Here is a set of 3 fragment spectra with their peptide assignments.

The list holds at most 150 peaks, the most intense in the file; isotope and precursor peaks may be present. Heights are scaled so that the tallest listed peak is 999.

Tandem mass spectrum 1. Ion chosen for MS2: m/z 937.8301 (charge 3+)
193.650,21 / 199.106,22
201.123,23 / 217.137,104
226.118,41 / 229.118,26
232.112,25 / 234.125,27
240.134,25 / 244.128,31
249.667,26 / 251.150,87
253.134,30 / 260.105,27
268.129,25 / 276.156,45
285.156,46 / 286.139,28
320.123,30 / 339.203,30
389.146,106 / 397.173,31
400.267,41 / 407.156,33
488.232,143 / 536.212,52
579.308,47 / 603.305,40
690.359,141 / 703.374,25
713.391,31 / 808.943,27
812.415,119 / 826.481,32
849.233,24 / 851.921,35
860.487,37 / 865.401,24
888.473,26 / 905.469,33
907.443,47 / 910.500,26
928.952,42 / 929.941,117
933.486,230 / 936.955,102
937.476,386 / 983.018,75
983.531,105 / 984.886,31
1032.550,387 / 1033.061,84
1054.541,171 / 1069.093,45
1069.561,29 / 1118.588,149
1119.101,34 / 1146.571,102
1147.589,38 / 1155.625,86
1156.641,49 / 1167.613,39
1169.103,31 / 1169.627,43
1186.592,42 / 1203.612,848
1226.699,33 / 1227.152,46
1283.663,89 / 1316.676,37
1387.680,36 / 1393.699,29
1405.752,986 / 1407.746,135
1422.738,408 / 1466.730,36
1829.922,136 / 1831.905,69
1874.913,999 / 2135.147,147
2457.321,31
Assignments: y3 +KPR (400.267); y6 +PTD (713.391); y7 +L (826.481); y9 +QD (1069.561); y17^2 (983.018); y18^2 +V (1032.550); y19 +A (2135.147); y20^2 +T (1118.588); y21^2 +T (1169.103); y23^2 +ND (1283.663); a2 (217.137); p^3 (937.476)
Top hit: LMNDTTAVSLAYGIYKQDLPTDKPR isolated at M+1
Confidence: good
Modified residues: none; Bond coverage: 10 of 24; Protein: Uncharacterized protein (NEMVEDRAFT_v1g233881, A7RFJ9); Residues whose order the peaks leave open: L1-M2, N3-D4, S9-K16, Q17-D18, P20-D22, K23-R25

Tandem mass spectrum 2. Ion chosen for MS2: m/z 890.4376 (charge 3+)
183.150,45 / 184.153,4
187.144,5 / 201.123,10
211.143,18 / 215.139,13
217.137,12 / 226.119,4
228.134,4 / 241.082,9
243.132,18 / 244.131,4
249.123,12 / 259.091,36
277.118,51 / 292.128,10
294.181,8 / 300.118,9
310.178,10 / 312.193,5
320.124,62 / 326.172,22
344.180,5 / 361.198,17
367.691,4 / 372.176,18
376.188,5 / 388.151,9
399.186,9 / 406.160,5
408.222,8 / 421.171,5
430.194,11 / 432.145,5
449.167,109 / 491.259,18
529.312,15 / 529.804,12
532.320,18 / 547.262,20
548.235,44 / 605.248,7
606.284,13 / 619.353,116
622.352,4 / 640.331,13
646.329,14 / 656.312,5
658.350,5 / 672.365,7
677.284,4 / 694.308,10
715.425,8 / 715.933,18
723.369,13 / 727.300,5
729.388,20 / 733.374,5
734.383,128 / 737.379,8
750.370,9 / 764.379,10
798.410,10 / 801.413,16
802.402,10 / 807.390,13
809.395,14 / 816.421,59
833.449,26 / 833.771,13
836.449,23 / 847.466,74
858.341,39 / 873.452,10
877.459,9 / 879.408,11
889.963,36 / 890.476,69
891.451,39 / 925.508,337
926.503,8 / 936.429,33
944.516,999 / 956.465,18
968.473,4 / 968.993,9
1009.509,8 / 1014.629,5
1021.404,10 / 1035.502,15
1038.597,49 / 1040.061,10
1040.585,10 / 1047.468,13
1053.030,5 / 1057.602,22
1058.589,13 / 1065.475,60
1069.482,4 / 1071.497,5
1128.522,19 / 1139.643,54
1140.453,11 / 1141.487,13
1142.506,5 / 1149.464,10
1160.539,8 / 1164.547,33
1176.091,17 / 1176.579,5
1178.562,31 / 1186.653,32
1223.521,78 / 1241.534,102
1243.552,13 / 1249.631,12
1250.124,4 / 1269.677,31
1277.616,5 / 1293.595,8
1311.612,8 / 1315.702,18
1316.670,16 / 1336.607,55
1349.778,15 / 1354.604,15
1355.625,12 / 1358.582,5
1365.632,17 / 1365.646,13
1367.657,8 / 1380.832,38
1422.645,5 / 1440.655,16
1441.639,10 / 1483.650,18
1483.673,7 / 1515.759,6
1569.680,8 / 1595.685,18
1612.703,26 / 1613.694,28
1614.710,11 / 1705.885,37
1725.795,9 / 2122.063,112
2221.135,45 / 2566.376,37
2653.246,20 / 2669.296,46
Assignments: y5 (532.320); y6 +S (619.353); y6^2 (310.178); y7 +D (734.383); y7^2 (367.691); y8 +L (847.466); y9 +P (944.516); y10 +I (1057.602); y11 +E (1186.653); y12^2 +E (658.350); y19 (2122.063); y20 +V (2221.135); b2 +(+43.01)-EF (320.124); b3 +E (449.167); b4 +V (548.235); b10 (1241.534); b11 +I (1354.604); b12 +E (1483.650); b13 +E (1612.703); b14 +I (1725.795); b16^2 +PL (968.473); y10-NH3 (1040.585); y19-NH3^2 (1053.030); b10-H2O (1223.521); b11-H2O (1336.607); b13-NH3 (1595.685); a2 (292.128); a3 (421.171); p (2669.296); int. IP-CO (183.150); int. TI-CO (187.144); int. IP (211.143); int. TI (215.139); int. EE-H2O (241.082); int. IE (243.132); int. DK (244.131); int. FE-CO (249.123); int. EE (259.091); int. FE (277.118); int. PLD (326.172); int. TIE (344.180); int. IEE (372.176); int. FEV (376.188); int. GEDK (430.194); int. IP-CO+i (184.153); b13+i (1613.694); b13+2i (1614.710)
Top hit: (+43.01)-EFEVGEDKYTIEEIPLDSGATRK
Confidence: good
Modified residues: carbamylation on the N-terminus; Error: +1.6 ppm; Bond coverage: 12 of 22; Residues whose order the peaks leave open: E1-F2, G5-T10, G19-K23

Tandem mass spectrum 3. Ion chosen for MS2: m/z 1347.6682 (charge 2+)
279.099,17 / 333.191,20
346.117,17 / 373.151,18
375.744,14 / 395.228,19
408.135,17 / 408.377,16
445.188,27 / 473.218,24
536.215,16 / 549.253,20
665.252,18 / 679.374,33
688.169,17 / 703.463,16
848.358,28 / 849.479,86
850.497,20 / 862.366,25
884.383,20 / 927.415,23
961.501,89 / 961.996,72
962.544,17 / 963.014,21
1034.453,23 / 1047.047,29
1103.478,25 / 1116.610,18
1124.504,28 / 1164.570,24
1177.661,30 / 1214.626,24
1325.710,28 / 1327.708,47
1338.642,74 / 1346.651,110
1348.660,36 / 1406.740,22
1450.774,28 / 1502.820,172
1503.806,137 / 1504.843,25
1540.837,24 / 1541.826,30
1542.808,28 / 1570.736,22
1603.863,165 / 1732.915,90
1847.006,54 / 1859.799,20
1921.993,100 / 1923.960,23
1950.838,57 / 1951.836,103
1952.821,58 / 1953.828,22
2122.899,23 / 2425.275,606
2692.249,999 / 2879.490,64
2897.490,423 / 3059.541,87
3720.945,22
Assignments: y3 +TFK (395.228); y6 +GNI (679.374); y8 +GL (849.479); y11 +TNI (1177.661); y14 +PEV (1502.820); y15 +T (1603.863); y16 +E (1732.915); b3 +GWE (373.151); b7 (848.358); p-NH3^2 (1338.642)
Top hit: GWELAC(+57.02)MLETPEVTNIGLGNITFK isolated at M+1
Confidence: good
Modified residues: carbamidomethylation on C6; Bond coverage: 9 of 23; Protein: Uncharacterized protein (NEMVEDRAFT_v1g199401, A7RMR4); Residues whose order the peaks leave open: G1-E3, L4-M7, P11-V13, T14-I16, G17-L18, G19-I21, T22-K24

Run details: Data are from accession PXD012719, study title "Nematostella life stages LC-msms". Material from Nematostella vectensis was analysed. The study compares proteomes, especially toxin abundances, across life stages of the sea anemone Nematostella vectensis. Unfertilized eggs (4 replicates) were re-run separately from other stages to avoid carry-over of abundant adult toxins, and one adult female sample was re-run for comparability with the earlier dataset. For digestion, trypsin was used. The experiment used Q Exactive as its mass spectrometer. Processing: isotope clusters collapsed and converted to charge 1; other peaks left as measured.